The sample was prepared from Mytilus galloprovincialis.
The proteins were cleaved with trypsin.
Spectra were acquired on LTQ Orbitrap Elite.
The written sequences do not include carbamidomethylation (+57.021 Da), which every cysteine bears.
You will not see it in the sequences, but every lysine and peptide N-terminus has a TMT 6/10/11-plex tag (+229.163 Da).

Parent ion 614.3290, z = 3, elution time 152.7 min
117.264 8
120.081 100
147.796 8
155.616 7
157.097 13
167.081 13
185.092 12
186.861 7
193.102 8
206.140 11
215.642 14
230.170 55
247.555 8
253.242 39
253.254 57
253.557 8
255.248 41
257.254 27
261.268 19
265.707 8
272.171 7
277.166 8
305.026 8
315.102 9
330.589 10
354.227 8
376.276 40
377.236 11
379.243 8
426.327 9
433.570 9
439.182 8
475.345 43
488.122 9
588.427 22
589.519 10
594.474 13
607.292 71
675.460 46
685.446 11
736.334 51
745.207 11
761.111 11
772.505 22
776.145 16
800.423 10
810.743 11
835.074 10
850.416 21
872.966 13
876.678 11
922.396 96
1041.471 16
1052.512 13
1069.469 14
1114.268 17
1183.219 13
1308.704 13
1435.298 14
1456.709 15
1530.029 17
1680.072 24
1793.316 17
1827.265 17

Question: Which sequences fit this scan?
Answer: FDDEADFPSLVK
Match confidence: very high
Other possibilities: n/a

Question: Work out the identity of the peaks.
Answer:
* 120.081 = immonium F
* 922.396 = b6
* 607.292 = b3
* 230.170 = whole tag
* 736.334 = b4
* 675.460 = y4
* 475.345 = y2
* 376.276 = y1
* 772.505 = y5
* 588.427 = y3
* 1041.471 = a7
* 1069.469 = b7
* 377.236 = b1